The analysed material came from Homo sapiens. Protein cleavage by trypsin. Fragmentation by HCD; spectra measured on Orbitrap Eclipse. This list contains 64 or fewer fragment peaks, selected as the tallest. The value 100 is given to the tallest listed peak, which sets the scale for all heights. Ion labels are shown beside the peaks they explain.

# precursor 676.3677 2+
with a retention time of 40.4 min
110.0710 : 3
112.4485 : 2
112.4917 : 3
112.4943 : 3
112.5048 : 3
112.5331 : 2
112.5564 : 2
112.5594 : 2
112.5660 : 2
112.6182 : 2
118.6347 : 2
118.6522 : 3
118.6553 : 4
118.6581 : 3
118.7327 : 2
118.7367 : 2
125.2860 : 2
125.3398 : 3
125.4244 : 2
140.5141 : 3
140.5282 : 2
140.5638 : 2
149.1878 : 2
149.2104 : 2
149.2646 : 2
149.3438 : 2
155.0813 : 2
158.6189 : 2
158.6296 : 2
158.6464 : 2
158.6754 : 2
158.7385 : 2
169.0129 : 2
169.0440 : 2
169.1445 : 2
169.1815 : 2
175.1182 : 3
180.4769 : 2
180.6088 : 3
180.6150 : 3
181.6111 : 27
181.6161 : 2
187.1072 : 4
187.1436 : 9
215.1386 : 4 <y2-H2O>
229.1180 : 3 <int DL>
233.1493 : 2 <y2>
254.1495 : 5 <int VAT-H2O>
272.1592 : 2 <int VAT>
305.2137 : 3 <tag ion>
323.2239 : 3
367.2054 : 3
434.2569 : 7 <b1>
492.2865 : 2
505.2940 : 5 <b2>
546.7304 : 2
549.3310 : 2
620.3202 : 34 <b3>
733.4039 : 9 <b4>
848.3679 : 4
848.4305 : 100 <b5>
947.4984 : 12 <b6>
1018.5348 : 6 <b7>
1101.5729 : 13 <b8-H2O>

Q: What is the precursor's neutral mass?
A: Computed: 1350.721 Da. Method: (m/z − 1.00728) × 2.

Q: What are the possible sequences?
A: {"[TMTpro]-EADLDVATIT": "near certain"}